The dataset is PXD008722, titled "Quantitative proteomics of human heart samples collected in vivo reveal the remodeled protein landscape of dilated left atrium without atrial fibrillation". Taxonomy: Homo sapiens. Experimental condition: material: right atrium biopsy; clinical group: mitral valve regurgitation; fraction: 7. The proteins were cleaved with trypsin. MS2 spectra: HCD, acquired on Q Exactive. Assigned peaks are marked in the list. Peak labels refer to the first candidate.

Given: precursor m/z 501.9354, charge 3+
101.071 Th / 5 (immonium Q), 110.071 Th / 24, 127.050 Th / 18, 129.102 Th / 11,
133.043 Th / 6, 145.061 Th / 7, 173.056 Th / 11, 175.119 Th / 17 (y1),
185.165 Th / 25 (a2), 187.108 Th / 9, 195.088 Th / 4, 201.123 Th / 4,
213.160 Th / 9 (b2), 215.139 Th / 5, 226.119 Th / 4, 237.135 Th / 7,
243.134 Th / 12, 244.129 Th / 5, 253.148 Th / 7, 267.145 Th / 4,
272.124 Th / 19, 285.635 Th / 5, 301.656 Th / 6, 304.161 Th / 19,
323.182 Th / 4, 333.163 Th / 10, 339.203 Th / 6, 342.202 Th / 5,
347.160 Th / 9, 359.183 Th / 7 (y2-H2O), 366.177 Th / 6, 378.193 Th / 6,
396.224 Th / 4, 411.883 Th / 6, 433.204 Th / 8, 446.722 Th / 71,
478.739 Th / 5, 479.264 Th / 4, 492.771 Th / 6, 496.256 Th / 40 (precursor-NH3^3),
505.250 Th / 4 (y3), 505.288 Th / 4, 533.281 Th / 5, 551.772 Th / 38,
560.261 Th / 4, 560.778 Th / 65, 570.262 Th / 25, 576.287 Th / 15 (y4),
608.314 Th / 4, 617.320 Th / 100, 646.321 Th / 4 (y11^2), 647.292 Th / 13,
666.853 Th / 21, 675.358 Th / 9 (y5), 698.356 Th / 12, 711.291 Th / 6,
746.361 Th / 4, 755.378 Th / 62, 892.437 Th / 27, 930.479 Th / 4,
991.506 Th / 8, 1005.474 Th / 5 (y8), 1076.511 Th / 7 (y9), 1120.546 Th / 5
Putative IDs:
1) VLSKANSEVAQW[Oxidation]R: 75%
2) something else: 25%
Measured neutral mass: 1502.784 Da